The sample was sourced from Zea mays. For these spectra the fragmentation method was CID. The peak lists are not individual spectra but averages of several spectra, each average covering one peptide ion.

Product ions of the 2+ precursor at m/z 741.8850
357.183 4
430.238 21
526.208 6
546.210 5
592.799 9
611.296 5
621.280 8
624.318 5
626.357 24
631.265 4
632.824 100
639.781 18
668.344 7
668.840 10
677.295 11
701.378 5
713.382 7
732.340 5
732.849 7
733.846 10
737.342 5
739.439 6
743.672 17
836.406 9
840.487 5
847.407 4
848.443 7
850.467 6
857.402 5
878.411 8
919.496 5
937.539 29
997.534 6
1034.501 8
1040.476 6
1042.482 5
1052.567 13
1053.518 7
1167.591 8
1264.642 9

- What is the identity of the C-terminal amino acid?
  Lysine (K)

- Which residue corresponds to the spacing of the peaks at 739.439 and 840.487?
  Gap 101.048: threonine (T), residue mass 101.048.

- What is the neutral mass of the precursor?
  1481.755 Da; that is (m/z − 1.00728) times 2.

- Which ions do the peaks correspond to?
  430.24 -> y3 | 526.21 -> int(PDDPT) | 546.21 -> b5 | 624.32 -> y11-NH3++ | 626.36 -> y5 | 632.82 -> y11++ | 668.34 -> y12++ | 668.84 -> y12++ M+1 | 739.44 -> y6 | 840.49 -> y7 | 857.40 -> b8 | 937.54 -> y8 | 1052.57 -> y9 | 1053.52 -> b10 | 1167.59 -> y10 | 1264.64 -> y11

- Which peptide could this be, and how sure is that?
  {"FAPDDPTLPVPWK": "confident, 99%"}

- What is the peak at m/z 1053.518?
  Assignment for m/z 1053.518: b10, i.e. the first 10 residues (FAPDDPTLPV), charge 1+.

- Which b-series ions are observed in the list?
  b5, b8 and b10.

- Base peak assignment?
  m/z 632.824 represents y11++, namely the last 11 residues (PDDPTLPVPWK), charge 2+.

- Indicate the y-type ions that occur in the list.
  y3, y5, y6, y7, y8, y9, y10, y11 and y12.